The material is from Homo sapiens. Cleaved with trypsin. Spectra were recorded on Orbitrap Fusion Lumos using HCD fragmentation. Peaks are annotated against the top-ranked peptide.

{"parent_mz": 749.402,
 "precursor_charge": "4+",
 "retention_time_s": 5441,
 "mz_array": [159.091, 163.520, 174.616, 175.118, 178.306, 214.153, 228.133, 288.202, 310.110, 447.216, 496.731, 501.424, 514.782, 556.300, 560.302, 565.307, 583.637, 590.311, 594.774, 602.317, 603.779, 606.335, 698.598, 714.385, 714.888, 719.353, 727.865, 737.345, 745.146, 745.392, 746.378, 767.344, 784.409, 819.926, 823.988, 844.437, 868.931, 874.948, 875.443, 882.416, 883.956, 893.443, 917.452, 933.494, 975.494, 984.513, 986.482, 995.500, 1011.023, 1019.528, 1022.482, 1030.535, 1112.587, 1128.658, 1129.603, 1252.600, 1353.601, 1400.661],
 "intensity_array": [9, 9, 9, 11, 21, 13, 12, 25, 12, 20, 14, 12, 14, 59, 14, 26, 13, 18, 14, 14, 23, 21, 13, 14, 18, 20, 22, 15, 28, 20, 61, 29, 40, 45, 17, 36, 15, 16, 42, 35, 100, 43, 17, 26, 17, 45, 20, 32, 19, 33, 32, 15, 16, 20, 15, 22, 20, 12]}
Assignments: 175.118: y1+ | 288.202: y2+ | 602.317: y5+ | 727.865: y13++ | 784.409: y14++ | 819.926: y15++ | 883.956: y16++ | 933.494: y17++ | 1019.528: y19++ | 844.437: b7+ | 514.782: b9++ | 1129.603: b10+ | 565.307: b10++ | 714.385: b13++ | 719.353: y13-NH3++ | 874.948: y16-H2O++ | 875.443: y16-NH3++ | 975.494: y18-NH3++ | 1011.023: y19-NH3++ | 1112.587: b10-NH3+ | 556.300: b10-H2O++ | 745.146: prec-NH3++++ | 228.133: internal VQ | 714.888: b13++ 13C | 745.392: prec-NH3++++ 13C
Matches:
1. LSK(+57.02)EETVLATVQALQTASHLSQQADLR, 0.10
2. (+57.02)-LSKEETVLATVQALQTASHLSQQADLR, 0.10
3. LSKE(+57.02)ETVLATVQALQTASHLSQQADLR, 0.05
4. LSKEE(+57.02)TVLATVQALQTASHLSQQADLR, 0.05
5. other, 0.70
The site of the modification is ambiguous.